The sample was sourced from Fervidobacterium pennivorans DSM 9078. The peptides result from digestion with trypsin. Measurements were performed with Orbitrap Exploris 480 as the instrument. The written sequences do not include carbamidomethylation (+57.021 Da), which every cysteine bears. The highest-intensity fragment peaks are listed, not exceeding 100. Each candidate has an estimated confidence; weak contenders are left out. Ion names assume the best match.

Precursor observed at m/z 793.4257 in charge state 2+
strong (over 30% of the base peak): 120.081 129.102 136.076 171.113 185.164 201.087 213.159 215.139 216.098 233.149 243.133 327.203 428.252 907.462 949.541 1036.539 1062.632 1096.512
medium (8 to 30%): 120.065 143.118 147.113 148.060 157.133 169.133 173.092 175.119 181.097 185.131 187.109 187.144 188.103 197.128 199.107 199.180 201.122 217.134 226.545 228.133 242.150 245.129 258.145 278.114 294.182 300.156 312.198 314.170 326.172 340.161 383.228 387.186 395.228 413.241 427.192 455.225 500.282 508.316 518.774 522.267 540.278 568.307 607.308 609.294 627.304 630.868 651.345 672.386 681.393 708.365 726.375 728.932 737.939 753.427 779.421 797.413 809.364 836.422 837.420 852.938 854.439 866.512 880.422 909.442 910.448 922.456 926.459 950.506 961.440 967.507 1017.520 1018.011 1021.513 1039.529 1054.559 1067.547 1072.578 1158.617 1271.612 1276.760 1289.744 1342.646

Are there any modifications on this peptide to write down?
No, there is none to report.

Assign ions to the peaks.
120.065 y1+ +T; 233.149 y2+ +L; 1158.617 y12+; 213.159 b2+ +VI; 327.203 b3+ +N; 428.252 b4+ +T; 854.439 b9+; 967.507 b10+ +I; 1054.559 b11+ +S; 215.139 y2-H2O+; 836.422 b9-H2O+; 837.420 b9-NH3+; 950.506 b10-NH3+; 1036.539 b11-H2O+; 185.164 a2+; 258.145 int(SVA); 300.156 int(VAE); 314.170 int(AEL); 340.161 int(PGAN); 387.186 int(SVAE); 413.241 int(VAEL); 427.192 int(PGANS); 540.278 int(PGANSI)

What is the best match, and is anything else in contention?
VINTPGANSISVAELT
Chance of being right: 99%

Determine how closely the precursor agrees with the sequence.
Calc. m/z 793.4252, error +0.6 ppm.

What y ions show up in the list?
y1, y2 and y12.

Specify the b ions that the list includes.
b2, b3, b4, b9, b10 and b11.

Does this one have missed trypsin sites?
No missed cleavages.